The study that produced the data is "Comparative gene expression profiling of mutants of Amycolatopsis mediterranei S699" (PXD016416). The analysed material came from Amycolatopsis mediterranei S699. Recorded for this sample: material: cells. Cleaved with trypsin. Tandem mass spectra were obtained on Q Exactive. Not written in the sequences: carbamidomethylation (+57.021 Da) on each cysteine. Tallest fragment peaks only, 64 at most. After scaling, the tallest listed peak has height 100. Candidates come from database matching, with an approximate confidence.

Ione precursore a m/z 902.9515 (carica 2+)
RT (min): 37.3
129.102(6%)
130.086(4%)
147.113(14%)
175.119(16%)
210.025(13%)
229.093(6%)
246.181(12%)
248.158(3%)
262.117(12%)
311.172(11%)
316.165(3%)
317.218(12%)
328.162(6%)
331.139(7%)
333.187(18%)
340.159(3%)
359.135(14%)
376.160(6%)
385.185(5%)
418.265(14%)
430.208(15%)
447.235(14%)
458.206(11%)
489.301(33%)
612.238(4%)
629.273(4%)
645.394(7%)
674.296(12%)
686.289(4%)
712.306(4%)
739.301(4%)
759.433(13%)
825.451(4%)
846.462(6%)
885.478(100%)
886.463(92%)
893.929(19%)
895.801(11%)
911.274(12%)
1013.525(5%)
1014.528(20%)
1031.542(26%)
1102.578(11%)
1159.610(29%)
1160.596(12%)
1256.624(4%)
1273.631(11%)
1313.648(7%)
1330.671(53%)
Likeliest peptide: FNGGVGNGAQGSNGVATAVK
Assignment confidence: high, 99%
PTMs: none
Theoretical neutral mass: 1803.8864 Da
Mass error: +1.1 ppm
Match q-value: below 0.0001
Order taken from the database: F1-N2, Q10-G11, G14-V15
Marked peaks:
147.11 y1
246.18 y2
317.22 y3
418.27 y4
489.30 y5
645.39 y7
759.43 y8
846.46 y9
1031.54 y11
1102.58 y12
1159.61 y13
1273.63 y14
1330.67 y15
262.12 b2
376.16 b4
129.10 y1-H2O
130.09 y1-NH3
885.48 y10-H2O
886.46 y10-NH3
1013.53 y11-H2O
1014.53 y11-NH3
1256.62 y14-NH3
1313.65 y15-NH3
359.14 b4-NH3
458.21 b5-NH3
629.27 b7-NH3
686.29 b8-NH3
893.93 prec-H2O 2+
229.09 int NGG
328.16 int NGGV